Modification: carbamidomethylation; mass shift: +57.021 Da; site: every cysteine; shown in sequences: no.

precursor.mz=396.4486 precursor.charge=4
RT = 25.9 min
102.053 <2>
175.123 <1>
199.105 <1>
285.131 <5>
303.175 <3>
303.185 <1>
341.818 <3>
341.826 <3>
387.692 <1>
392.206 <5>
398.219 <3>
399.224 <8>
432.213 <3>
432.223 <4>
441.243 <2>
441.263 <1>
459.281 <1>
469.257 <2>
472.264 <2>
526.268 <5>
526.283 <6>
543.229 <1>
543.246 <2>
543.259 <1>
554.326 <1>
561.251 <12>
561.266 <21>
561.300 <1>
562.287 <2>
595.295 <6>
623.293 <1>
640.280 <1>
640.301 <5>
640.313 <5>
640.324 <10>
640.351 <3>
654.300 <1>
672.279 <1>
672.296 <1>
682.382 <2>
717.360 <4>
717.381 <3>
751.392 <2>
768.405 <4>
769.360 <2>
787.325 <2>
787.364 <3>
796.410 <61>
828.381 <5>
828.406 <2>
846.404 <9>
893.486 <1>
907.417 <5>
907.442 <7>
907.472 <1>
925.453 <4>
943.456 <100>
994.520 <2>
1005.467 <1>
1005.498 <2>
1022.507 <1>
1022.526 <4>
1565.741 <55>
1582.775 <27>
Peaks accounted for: no ion series assigned
Assignment: unknown
Neutral mass: 1581.765 Da

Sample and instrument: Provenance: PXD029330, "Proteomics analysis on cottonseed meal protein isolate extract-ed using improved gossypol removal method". In terms of species, the sample is from Gossypium hirsutum. Sample conditions: material: cottonseed meal protein isolate; treatment: gossypol removal (phosphoric acid in ethanol). The digest was prepared with trypsin. The instrument was TripleTOF 6600.